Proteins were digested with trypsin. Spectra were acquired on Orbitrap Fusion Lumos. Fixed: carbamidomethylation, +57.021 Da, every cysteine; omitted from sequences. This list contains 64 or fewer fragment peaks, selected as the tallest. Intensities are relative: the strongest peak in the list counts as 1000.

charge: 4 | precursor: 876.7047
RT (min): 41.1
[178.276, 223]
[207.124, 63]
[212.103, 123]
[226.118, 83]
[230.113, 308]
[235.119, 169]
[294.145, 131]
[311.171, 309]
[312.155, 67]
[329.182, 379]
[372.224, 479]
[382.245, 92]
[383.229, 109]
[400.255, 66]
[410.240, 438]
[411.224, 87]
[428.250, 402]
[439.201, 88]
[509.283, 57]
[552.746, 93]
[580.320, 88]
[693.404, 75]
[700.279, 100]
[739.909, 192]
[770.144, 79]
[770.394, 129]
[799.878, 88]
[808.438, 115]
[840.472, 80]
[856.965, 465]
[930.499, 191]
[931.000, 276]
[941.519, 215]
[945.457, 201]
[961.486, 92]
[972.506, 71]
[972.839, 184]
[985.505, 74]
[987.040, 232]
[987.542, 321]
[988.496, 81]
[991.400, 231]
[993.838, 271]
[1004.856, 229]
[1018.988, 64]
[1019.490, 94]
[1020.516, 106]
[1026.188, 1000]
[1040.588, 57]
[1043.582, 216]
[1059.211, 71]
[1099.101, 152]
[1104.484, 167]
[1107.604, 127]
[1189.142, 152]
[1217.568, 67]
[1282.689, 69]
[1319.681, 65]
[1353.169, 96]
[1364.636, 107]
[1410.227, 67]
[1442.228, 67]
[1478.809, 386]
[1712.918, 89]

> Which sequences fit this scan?
QTVVPPPM[Oxidation]CTYQLLFPHPVNQVTFLAHPQK
Confidence in the match: 99%
Could also be: n/a

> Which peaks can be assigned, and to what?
[(207.124, "int PH-28"), (212.103, "b2-18"), (226.118, "int PQ"), (230.113, "b2"), (235.119, "int PH"), (311.171, "b3-18"), (312.155, "b3-17"), (329.182, "b3"), (372.224, "y3"), (400.255, "a4"), (410.240, "b4-18"), (411.224, "b4-17"), (428.250, "b4"), (439.201, "int PPPM[Oxidation]"), (509.283, "y4"), (580.320, "y5"), (693.404, "y6"), (700.279, "int PPPM[Oxidation]CT"), (739.909, "y13^2"), (808.438, "y14^2"), (840.472, "y7"), (856.965, "y15^2"), (930.499, "y16^2"), (931.000, "y16^2 iso1"), (941.519, "y8"), (961.486, "y24^3"), (987.040, "y17^2"), (987.542, "y17^2 iso1"), (993.838, "y25^3"), (1026.188, "y26^3"), (1040.588, "y9"), (1043.582, "y18^2"), (1059.211, "y27^3"), (1099.101, "y19-17^2"), (1107.604, "y19^2"), (1189.142, "y20^2"), (1282.689, "y11"), (1319.681, "y22^2"), (1478.809, "y13"), (1712.918, "y15")]

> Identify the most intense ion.
The m/z 1026.188 peak is y26^3, meaning the last 26 residues (PPPMCTYQLLFPHPVNQVTFLAHPQK), charge 3+.

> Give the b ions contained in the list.
b2, b3 and b4.

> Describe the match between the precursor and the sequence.
A theoretical m/z of 876.7046 puts the error at +0.1 ppm.